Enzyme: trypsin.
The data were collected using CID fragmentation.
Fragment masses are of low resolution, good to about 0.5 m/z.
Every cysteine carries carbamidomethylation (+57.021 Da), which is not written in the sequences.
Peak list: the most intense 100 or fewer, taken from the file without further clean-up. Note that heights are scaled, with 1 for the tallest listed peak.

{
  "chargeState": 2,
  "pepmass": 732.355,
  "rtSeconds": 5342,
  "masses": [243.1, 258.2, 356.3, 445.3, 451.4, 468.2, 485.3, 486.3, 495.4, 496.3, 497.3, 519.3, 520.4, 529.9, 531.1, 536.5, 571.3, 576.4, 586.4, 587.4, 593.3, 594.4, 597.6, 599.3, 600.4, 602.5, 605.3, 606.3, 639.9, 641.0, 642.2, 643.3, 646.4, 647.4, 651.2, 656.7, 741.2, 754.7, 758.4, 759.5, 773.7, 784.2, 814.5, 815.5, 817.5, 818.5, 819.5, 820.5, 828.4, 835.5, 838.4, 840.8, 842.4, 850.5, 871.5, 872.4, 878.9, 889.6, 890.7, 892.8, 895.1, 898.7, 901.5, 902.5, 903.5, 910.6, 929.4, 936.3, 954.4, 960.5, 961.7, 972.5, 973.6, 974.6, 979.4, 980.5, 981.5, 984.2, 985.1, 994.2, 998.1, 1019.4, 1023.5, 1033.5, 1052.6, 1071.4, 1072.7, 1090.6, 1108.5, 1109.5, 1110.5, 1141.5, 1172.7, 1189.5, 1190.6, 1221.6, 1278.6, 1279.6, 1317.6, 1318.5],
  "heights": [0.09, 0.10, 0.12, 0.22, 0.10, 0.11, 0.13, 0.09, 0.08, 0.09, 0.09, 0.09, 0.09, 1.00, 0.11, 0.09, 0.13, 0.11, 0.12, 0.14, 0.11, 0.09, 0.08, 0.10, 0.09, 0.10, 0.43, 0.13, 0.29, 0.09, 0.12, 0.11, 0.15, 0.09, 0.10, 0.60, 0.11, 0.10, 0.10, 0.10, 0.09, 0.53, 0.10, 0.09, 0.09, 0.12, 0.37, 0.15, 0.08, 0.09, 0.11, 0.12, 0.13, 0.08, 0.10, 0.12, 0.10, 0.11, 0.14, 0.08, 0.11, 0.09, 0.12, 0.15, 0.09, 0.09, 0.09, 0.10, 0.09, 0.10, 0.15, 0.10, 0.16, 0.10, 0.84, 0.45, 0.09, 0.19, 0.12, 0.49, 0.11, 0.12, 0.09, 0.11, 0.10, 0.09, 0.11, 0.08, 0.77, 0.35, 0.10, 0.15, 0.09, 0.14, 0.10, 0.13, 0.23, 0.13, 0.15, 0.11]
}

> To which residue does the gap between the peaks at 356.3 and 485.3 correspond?
Gap: 129.0 | Match: glutamate (E) | Residue mass: 129.0

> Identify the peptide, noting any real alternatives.
1. NAGLECITCGIQK - 99%

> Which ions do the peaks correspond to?
y4 (445.3), y5 (605.3), y7 (819.5), y8 (979.4), y9 (1108.5), y10 (1221.6), y11 (1278.6), y11²⁺ (639.9), b3 (243.1), b4 (356.3), b5 (485.3), b7 (758.4), b9 (1019.4), b11 (1189.5), b12 (1317.6), b5-NH3 (468.2), b8-NH3 (842.4), y5 M+1 (606.3), y7 M+1 (820.5), y8 M+1 (980.5), y9 M+1 (1109.5), b11 M+1 (1190.6), y11 M+1 (1279.6), b12 M+1 (1318.5)

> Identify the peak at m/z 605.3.
The annotation at m/z 605.3 is y5, which stands for the last 5 residues (CGIQK), charge 1+.

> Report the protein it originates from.
Hydrolase (B9G79_13710, A0A1Z3NAR1, Bdellovibrio bacteriovorus), residues 37 to 49.

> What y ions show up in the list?
y4, y5, y7, y8, y9, y10 and y11.